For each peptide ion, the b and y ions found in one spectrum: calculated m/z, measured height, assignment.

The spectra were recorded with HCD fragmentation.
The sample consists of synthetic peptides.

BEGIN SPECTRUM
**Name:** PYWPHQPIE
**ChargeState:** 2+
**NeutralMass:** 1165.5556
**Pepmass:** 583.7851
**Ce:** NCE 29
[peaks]
261.123, 1000 <b2>
405.190, 800 <b6 2+>
358.197, 690 <y3>
809.373, 670 <b6>
906.447, 670 <y7>
720.367, 630 <y6>
447.203, 410 <b3>
453.727, 350 <y7 2+>
623.315, 330 <y5>
1069.510, 230 <y8>
148.060, 110 <y1>
510.259, 110 <b8 2+>
486.256, 90 <y4>
681.314, 70 <b5>
1019.510, 70 <b8>
END SPECTRUM

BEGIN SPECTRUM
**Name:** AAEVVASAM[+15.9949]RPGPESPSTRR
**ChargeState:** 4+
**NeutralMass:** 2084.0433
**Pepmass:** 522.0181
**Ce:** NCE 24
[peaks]
572.293, 1000 <y16 3+>
539.271, 740 <y15 3+>
605.316, 550 <y17 3+>
648.330, 540 <y18 3+>
515.591, 240 <y14 3+>
272.124, 220 <b3>
143.081, 200 <b2>
371.193, 130 <b4>
352.196, 60 <y6 2+>
486.581, 60 <y13 3+>
672.009, 60 <y19 3+>
470.261, 50 <b5>
808.402, 30 <y15 2+>
462.902, 20 <y12 3+>
542.281, 20 <y10 2+>
772.884, 20 <y14 2+>
541.298, 10 <b6>
620.331, 10 <y11 2+>
END SPECTRUM

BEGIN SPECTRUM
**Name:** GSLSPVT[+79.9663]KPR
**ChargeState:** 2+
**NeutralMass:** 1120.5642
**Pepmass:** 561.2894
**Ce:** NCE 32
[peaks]
389.205, 1000 <y6 2+>
777.402, 790 <y6>
432.721, 650 <y7 2+>
345.177, 550 <b4>
272.172, 430 <y2>
258.145, 360 <b3>
864.434, 340 <y7>
400.267, 290 <y3>
489.263, 140 <y8 2+>
145.061, 110 <b2>
532.779, 90 <y9 2+>
581.281, 50 <y4>
175.119, 40 <y1>
442.230, 40 <b5>
END SPECTRUM